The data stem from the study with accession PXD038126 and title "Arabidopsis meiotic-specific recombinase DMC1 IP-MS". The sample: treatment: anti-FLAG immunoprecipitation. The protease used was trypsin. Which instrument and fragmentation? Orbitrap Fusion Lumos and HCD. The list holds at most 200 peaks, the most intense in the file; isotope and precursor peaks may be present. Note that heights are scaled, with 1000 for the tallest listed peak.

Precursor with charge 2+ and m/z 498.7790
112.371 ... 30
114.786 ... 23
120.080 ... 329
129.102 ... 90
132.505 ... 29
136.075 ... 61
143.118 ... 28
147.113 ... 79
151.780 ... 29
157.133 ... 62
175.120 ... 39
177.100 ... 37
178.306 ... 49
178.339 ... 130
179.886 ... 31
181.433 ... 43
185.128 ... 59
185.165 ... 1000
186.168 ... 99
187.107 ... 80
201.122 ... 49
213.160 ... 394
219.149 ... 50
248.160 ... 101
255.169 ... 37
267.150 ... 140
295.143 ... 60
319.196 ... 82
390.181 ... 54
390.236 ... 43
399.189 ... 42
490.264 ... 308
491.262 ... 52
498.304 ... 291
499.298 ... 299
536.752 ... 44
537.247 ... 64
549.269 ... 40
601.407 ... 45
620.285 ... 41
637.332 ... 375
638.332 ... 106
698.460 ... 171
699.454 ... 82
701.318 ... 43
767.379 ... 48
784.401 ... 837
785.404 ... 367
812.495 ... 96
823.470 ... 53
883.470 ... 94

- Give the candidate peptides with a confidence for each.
  LVFFGNATK, near certain, 99%

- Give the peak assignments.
  147.113 -> y1+, 248.160 -> y2+, 319.196 -> y3+, 490.264 -> y5+, 637.332 -> y6+, 784.401 -> y7+, 883.470 -> y8+, 213.160 -> b2+, 129.102 -> y1-H2O+, 767.379 -> y7-NH3+, 185.165 -> a2+, 267.150 -> internal FF-CO, 295.143 -> internal FF, 390.181 -> internal FGNA, 120.080 -> imm F, 186.168 -> a2+ 13C, 638.332 -> y6+ 13C, 785.404 -> y7+ 13C

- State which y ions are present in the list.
  y1, y2, y3, y5, y6, y7 and y8.

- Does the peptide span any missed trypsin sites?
  None.